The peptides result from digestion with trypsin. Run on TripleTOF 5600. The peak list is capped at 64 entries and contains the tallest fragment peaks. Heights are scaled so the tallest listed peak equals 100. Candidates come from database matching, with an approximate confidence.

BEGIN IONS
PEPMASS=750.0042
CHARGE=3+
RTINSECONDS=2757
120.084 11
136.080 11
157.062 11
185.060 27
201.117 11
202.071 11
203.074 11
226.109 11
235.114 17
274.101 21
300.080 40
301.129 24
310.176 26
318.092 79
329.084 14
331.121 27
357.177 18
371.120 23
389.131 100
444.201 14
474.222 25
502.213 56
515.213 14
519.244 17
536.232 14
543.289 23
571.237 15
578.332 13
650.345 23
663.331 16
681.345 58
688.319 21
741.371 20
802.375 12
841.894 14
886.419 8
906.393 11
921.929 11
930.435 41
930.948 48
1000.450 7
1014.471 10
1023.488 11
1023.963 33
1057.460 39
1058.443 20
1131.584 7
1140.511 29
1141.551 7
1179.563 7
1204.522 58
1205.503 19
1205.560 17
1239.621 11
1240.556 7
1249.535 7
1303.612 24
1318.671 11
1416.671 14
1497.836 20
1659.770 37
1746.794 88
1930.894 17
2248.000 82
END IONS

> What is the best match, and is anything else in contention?
1. DSDALSGGELVFGGM[Oxidation]DPHHYK (prob. 0.99)

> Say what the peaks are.
ion	m/z
y2	310.176
y5	681.345
y8	1000.450
y9	1057.460
y10	1204.522
y11	1303.612
y12	1416.671
y15	1659.770
y16	1746.794
y17 2+	930.435
y18	1930.894
y19 2+	1023.488
b3	318.092
b4	389.131
b5	502.213
y17-NH3 2+	921.929
y19-H2O 2+	1014.471
b3-H2O	300.080
b4-H2O	371.120
b6-H2O	571.237
a5	474.222
p	2248.000
HY internal	301.129
GGEL internal	357.177
immonium F	120.084

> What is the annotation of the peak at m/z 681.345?
The signal at m/z 681.345 is annotated y5: the last 5 residues (PHHYK), charge 1+.

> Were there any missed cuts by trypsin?
No missed sites.

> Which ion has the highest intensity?
m/z 389.131 is b4: the first 4 residues (DSDA), charge 1+.